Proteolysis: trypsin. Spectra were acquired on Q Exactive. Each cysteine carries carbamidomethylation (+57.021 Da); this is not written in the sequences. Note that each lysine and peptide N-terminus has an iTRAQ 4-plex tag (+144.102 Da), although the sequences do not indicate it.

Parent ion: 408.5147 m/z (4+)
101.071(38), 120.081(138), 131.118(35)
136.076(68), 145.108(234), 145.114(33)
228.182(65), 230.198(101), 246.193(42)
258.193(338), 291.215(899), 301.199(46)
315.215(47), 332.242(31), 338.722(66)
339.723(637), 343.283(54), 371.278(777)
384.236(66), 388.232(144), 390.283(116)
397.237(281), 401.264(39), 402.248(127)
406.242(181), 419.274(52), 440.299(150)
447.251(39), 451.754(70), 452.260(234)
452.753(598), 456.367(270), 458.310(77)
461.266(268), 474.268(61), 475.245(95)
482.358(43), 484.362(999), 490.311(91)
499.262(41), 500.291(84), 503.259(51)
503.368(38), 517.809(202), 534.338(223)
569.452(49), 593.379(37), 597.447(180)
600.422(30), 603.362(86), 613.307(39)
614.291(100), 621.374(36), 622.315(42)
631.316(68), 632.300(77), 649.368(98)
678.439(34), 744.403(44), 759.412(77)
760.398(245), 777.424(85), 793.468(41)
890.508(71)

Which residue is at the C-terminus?
It is lysine (K).

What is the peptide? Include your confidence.
#1 LLLLLQDKDK (very high)

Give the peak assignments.
101.071 immonium Q
145.108 cleaved tag
230.198 a1
258.193 b1
291.215 y1
339.723 y3++
343.283 a2
371.278 b2
388.232 y2-H2O
397.237 y4++
406.242 y2
452.260 y5-H2O++
452.753 y5-NH3++
456.367 a3
461.266 y5++
484.362 b3
503.259 int(DKD)
517.809 y6++
569.452 a4
597.447 b4
631.316 int(QDKD)
678.439 y3
793.468 y4

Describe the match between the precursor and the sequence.
Against the calculated m/z of 408.5171, the error is -6.0 ppm.

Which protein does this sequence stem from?
Outer dense fiber protein 2 (Odf2, A3KGV1), residues 307 to 316 (other genes whose proteins hold it: 1).